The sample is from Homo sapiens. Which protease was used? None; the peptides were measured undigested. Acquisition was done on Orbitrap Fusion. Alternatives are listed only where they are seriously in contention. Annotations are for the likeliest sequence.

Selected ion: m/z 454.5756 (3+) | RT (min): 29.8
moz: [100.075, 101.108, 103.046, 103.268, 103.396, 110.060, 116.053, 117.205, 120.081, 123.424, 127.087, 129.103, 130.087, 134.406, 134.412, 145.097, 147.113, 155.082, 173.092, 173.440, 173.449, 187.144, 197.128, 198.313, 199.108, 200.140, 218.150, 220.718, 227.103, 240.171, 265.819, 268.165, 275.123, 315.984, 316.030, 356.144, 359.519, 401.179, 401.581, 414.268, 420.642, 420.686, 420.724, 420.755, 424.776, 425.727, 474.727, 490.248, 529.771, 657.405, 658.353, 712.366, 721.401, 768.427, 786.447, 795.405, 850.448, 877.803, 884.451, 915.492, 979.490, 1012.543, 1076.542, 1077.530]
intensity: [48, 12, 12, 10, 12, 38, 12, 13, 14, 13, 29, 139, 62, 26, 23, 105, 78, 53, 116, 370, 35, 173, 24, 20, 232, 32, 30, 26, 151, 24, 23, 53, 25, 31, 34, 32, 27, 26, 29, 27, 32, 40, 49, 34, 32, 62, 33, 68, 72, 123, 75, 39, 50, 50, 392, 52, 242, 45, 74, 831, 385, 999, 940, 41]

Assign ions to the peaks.
147.113 y1; 218.150 y2; 721.401 y6; 850.448 y7; 425.727 y7(2+); 979.490 y8; 490.248 y8(2+); 1076.542 y9; 359.519 y9(3+); 173.092 b2; 884.451 b8; 129.103 y1-H2O; 130.087 y1-NH3; 200.140 y2-H2O; 657.405 y6-CH4SO; 786.447 y7-CH4SO; 915.492 y8-CH4SO; 1012.543 y9-CH4SO; 529.771 y9-H2O(2+); 155.082 b2-H2O; 268.165 b3-H2O; 145.097 a2; 356.144 PEE internal; 712.366 PEESRL internal; 101.108 Imm-K

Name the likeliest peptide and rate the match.
ATIPEESRLM(+15.99)AK (secure)